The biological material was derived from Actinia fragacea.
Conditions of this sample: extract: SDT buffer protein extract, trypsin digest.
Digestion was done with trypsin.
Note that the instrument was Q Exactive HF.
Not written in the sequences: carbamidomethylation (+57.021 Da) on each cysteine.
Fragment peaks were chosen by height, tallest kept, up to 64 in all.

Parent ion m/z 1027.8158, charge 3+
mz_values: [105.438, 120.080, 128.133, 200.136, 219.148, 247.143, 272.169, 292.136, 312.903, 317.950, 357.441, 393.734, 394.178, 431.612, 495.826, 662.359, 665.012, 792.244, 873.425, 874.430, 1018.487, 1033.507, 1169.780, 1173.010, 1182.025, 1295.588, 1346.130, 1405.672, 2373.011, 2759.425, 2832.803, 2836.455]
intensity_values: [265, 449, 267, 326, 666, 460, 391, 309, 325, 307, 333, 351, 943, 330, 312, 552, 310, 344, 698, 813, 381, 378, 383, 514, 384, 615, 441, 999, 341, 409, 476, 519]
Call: FVM[+15.9949]VNIQDDEEPKDPQFQQDGGYIPR, probable, 90%
Modifications: oxidation on M3
Elemental formula: C135H201N35O46S
Monoisotopic mass: 3080.4186 Da
Share of listed intensity explained: 41%
Bond coverage: 7 of 25
Protein match: Thioredoxin domain-containing protein 12-like (LOC116293063, A0A6P8HUN3)
Neutral mass: 3080.426 Da
Fragment assignments:
272.169,y2
662.359,y6
1033.507,y9
1405.672,y12
873.425,y15++
247.143,b2
394.178,b3
1173.010,y20-NH3++
219.148,a2
120.080,imm F